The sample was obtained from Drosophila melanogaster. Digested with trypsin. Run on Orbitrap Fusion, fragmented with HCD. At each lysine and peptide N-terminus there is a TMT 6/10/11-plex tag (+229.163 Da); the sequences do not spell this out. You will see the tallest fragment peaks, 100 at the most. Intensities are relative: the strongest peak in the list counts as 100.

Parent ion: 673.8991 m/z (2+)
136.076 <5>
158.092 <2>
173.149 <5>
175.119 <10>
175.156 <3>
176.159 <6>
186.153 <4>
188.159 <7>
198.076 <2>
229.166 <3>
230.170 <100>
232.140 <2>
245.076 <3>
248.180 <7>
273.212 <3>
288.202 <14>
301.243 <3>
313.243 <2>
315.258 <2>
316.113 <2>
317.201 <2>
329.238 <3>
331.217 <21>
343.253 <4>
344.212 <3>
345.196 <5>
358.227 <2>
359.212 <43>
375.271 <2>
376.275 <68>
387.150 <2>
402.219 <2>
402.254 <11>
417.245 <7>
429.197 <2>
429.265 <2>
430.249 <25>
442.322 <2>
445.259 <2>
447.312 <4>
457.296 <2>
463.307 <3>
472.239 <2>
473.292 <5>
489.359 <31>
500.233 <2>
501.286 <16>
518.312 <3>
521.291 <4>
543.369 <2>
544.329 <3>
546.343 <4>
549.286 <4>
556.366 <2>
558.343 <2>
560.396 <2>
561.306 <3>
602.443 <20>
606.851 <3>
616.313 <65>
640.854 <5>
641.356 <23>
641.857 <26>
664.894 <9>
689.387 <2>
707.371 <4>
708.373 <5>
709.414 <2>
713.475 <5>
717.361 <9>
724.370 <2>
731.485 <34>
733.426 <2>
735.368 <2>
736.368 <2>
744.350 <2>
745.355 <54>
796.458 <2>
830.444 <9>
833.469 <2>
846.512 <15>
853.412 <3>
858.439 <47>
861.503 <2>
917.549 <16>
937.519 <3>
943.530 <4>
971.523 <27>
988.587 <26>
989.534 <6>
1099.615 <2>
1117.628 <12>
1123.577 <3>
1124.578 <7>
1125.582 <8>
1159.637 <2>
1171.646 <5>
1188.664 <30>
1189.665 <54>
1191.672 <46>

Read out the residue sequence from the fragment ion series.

The precursor m/z of 673.8991 at charge 2+ translates to a neutral mass of 1345.784 Da.

For the y series, read from the C-terminus and start from water plus a proton (19.018):
y1 376.275: +357.257 = K(+229.16)
y2 489.359: +113.084 = L/I
y3 602.443: +113.084 = L/I
y4 731.485: +129.042 = E
y5 846.512: +115.027 = D
y6 917.549: +71.037 = A
y7 988.587: +71.038 = A
Last y -> MH+ (whole peptide): 358.20 = E with the terminal +229.16

b series read N-terminus first; origin at a proton (1.007):
b1 359.212: +358.205 = E with the terminal +229.16
b2 430.249: +71.037 = A
b3 501.286: +71.037 = A
b4 616.313: +115.027 = D
b5 745.355: +129.042 = E
b6 858.439: +113.084 = L/I
b7 971.523: +113.084 = L/I
Final b -> MH+ less water: 357.26 = K(+229.16)

The peptide comes out as EAADELLK, calculated mass 1345.786 Da. Note that the steps do not separate L from I.

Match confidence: 99%
Annotation:
  230.170 tag ion
  376.275 y1
  616.313 b4
  745.355 b5
  858.439 b6
  359.212 b1
  731.485 y4
  489.359 y2
  971.523 b7
  988.587 y7
  430.249 b2
  331.217 a1
  602.443 y3
  917.549 y6
  501.286 b3
  846.512 y5
  402.254 a2
  717.361 a5
  830.444 a6
  664.894 parent-H2O²⁺
  473.292 a3
  713.475 y4-H2O
  943.530 a7
  245.076 DE internal
  387.150 AADE internal
  429.197 ADEL internal
  316.113 ADE internal